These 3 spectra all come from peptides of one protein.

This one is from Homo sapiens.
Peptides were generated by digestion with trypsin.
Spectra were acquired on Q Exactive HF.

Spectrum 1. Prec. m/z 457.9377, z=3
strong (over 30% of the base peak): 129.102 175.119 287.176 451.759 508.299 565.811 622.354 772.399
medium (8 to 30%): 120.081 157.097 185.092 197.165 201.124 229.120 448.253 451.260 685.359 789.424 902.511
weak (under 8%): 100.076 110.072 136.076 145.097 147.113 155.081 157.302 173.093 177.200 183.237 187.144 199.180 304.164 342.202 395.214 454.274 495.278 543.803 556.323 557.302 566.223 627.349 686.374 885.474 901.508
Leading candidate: KLDLISELRER
Conf.: 0.99
What each peak is: 175.119 is y1 +R; 304.164 is y2 +E; 287.176 is y4++ +LR; 789.424 is y6 +SE; 395.214 is y6++; 902.511 is y7 +I; 451.759 is y7++; 508.299 is y8++ +L; 565.811 is y9++ +D; 622.354 is y10++ +L; 556.323 is y4-NH3; 685.359 is y5-NH3; 772.399 is y6-NH3; 885.474 is y7-NH3; 557.302 is y9-NH3++; 448.253 is b8-NH3++; 201.124 is internal IS; 229.120 is internal LD; 342.202 is internal LDL

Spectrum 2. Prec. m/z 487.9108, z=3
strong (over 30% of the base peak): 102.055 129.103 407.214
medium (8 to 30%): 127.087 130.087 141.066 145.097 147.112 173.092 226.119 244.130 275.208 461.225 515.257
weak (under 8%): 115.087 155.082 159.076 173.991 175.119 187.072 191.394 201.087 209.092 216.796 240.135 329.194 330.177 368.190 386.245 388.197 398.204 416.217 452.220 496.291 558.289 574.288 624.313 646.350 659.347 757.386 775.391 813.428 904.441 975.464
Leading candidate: ADKTAAEENQEKK
Conf.: 0.99
What each peak is: 147.112 is y1 +K; 275.208 is y2 +K; 646.350 is y5 +NQE; 775.391 is y6 +E; 388.197 is y6++; 904.441 is y7 +E; 975.464 is y8 +A; 574.288 is y10++ +TA; 187.072 is b2 +AD; 416.217 is b4 +KT; 244.130 is b5++ +A; 558.289 is b6 +A; 129.103 is y1-H2O; 130.087 is y1-NH3; 386.245 is y3-H2O; 757.386 is y6-H2O; 398.204 is b4-H2O; 159.076 is a2; 102.055 is immonium E

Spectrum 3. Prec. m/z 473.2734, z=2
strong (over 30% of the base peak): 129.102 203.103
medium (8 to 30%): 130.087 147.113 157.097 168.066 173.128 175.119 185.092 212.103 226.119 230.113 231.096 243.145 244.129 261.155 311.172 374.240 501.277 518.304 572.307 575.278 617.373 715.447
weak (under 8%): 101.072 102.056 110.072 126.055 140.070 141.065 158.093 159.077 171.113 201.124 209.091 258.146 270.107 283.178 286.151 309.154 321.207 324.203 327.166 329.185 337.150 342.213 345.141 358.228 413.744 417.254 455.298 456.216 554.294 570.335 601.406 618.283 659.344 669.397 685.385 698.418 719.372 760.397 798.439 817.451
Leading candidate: TENKVLNK
Conf.: 0.99
What each peak is: 147.113 is y1 +K; 261.155 is y2 +N; 374.240 is y3 +L; 601.406 is y5 +KV; 715.447 is y6 +N; 358.228 is y6++; 231.096 is b2 +TE; 345.141 is b3 +N; 572.307 is b5 +KV; 685.385 is b6 +L; 129.102 is y1-H2O; 130.087 is y1-NH3; 243.145 is y2-H2O; 244.129 is y2-NH3; 455.298 is y4-H2O; 698.418 is y6-NH3; 413.744 is y7-H2O++; 456.216 is b4-NH3; 554.294 is b5-H2O; 203.103 is a2; 342.213 is internal NKV; 102.056 is immonium E

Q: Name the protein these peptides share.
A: WASH complex subunit 4 (WASHC4, Q2M389).

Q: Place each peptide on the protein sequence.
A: TENKVLNK (82-89), KLDLISELRER (586-596), ADKTAAEENQEKK (1136-1148).

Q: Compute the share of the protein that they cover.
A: Sequence coverage: 32/1173 residues, 3%.